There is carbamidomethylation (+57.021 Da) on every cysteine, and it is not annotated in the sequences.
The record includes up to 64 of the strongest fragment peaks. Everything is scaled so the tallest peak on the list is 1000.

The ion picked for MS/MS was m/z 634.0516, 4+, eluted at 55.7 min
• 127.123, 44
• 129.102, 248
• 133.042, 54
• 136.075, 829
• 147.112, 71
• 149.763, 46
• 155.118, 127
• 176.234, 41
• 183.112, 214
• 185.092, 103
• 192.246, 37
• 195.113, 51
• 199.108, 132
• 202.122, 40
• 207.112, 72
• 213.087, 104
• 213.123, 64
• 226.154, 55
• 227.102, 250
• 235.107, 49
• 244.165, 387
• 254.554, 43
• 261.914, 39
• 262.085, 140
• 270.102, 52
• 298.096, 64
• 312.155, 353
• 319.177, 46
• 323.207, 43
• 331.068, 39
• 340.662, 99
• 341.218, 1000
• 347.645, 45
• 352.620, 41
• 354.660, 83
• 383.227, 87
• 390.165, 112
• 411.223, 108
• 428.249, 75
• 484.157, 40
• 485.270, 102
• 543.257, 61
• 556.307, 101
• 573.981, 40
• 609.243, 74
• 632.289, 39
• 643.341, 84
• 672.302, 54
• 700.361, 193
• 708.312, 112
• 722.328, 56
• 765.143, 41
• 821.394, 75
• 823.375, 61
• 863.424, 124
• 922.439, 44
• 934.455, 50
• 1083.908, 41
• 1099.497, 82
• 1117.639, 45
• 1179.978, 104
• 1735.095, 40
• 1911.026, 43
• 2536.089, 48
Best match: (+26.02)-VGEVCHITCKPEYAYGSAGSPPK - highly likely, 90%
Backbone bonds with an ion: 16 of 22
Protein: Peptidyl-prolyl cis-trans isomerase FKBP4 (FKBP4, Q02790)
Organism: Homo sapiens
Measured neutral mass: 2532.177 Da
Order not shown by the fragments: V1-G2, C5-H6, C9-Y13
Marked peaks: {"y3": 341.218, "immonium Y": 136.075, "y2": 244.165, "b3": 312.155, "int PE": 227.102, "y1-H2O": 129.102, "b2": 183.112, "y8": 700.361, "int TC": 262.085, "int PE-CO": 199.108, "a2": 155.118, "y9": 863.424, "b6": 708.312, "int PEY": 390.165, "b4": 411.223, "int SP": 185.092, "y5": 485.270, "y6": 556.307, "a4": 383.227, "y7": 643.341, "b6²⁺": 354.660, "y4": 428.249, "b7": 821.394, "int YA-CO": 207.112, "y1": 147.112, "int CH": 298.096, "y2-H2O": 226.154, "immonium C(cam)": 133.042, "int CH-CO": 270.102, "int PP": 195.113, "y10": 934.455, "int YA": 235.107, "b8": 922.439, "y3-H2O": 323.207}

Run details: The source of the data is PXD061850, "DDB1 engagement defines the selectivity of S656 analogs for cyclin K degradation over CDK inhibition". Material from Homo sapiens was analysed. Cleavage enzyme: trypsin. Mass spectrometer: Q Exactive HF. Fragmentation method: HCD.